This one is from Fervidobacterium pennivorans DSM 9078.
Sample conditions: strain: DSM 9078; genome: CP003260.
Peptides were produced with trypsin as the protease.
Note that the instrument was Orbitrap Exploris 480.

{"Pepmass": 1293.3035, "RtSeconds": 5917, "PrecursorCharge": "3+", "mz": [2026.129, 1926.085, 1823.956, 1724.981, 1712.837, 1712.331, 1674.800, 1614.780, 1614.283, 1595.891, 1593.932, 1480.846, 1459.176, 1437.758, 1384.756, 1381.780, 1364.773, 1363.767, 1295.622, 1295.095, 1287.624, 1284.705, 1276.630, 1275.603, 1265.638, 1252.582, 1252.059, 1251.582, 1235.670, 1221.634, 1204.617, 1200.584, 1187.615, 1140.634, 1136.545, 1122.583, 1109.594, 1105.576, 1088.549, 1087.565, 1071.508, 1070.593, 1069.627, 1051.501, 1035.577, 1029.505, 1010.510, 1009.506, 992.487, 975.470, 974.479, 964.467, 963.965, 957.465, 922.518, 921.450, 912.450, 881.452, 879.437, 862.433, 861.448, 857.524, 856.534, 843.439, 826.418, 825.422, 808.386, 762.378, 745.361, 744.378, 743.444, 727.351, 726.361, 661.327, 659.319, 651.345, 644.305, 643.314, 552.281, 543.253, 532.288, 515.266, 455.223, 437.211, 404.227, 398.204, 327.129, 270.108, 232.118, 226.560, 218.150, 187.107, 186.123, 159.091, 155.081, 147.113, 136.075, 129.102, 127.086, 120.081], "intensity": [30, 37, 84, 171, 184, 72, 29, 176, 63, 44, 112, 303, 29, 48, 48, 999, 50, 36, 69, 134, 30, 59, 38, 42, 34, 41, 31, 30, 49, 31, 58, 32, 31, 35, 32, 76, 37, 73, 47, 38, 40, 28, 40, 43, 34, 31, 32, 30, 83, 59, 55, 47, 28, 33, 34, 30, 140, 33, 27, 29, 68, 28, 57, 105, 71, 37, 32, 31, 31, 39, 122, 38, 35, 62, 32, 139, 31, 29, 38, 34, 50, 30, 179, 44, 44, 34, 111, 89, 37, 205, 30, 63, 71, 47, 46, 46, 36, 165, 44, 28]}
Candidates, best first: {"GPDGKPVPTLTLLSPGMDYDPMRAQTAMYIEQWAK": 0.90}
Modifications: none; Molecular formula: C173H269N43O52S3; Calculated mass: 3876.8889 Da; Mass error: -0.1 ppm; Cleavages seen: 15 of 34; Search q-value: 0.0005; Source protein: ABC-type dipeptide transport system, periplasmic component (Ferpe_1462, H9UDD8); Protein positions: 430-464; Organism: Fervidobacterium pennivorans; Neutral mass: 3876.889 Da; Residues the ladder does not order: G1-P2, P8-L13, P15-D18, Y19-D20, P21-I30
Fragment ions: [(127.086, "a2"), (129.102, "y1-H2O"), (136.075, "Y immonium"), (147.113, "y1"), (155.081, "b2"), (159.091, "W immonium"), (218.150, "y2"), (270.108, "b3"), (327.129, "b4"), (398.204, "int(PDGK)"), (404.227, "y3"), (437.211, "b5-H2O"), (455.223, "b5"), (515.266, "y4-NH3"), (532.288, "y4"), (552.281, "b6"), (643.314, "y5-H2O"), (644.305, "y5-NH3"), (651.345, "b7"), (661.327, "y5"), (912.450, "y15²⁺"), (1051.501, "y17²⁺"), (1251.582, "y21²⁺"), (1287.624, "precursor-NH3³⁺"), (1295.095, "y22²⁺"), (1614.283, "y28²⁺"), (1614.780, "y28²⁺ M+1"), (1712.331, "y30²⁺"), (1712.837, "y30²⁺ M+1")]